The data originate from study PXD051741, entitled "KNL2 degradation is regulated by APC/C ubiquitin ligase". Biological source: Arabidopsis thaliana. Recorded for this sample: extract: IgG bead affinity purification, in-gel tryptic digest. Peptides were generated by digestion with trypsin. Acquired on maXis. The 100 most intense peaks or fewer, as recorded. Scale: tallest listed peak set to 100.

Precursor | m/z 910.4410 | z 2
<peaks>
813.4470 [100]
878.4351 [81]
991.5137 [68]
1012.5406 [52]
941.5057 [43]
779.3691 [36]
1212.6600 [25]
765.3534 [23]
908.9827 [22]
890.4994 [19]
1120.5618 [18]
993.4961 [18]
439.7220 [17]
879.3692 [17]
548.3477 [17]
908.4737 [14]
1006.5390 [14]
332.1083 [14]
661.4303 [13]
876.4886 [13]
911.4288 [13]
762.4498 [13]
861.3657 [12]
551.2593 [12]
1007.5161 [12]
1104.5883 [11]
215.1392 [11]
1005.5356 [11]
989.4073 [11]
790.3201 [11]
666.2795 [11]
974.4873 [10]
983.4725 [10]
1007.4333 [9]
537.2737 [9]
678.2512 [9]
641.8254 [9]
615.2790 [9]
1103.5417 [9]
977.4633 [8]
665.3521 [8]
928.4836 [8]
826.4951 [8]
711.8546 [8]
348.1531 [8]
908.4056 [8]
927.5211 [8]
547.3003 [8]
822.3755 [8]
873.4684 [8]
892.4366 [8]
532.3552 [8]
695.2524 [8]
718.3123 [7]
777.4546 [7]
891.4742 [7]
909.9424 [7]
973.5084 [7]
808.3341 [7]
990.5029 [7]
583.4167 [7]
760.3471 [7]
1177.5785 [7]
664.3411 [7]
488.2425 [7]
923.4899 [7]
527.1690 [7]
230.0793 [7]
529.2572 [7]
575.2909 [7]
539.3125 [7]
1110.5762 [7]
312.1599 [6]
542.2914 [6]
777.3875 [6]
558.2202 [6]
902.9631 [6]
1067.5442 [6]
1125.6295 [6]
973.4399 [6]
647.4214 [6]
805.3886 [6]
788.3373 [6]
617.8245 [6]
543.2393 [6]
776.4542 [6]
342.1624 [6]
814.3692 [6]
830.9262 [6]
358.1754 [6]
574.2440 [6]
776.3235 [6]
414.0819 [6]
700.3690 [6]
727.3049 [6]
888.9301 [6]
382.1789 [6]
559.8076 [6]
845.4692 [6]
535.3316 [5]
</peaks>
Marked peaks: 813.45 (y7) | 941.51 (y8) | 1012.54 (y9) | 1125.63 (y10) | 1212.66 (y11) | 332.11 (b3) | 695.25 (b6) | 808.33 (b7) | 879.37 (b8) | 1007.43 (b9) | 923.49 (y8-H2O) | 790.32 (b7-H2O) | 861.37 (b8-H2O)
Ranked matches:
1. TDDFESLAQPLEDIAR - probable
Mass error: +2.1 ppm; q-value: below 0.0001; Precursor neutral mass: 1818.867 Da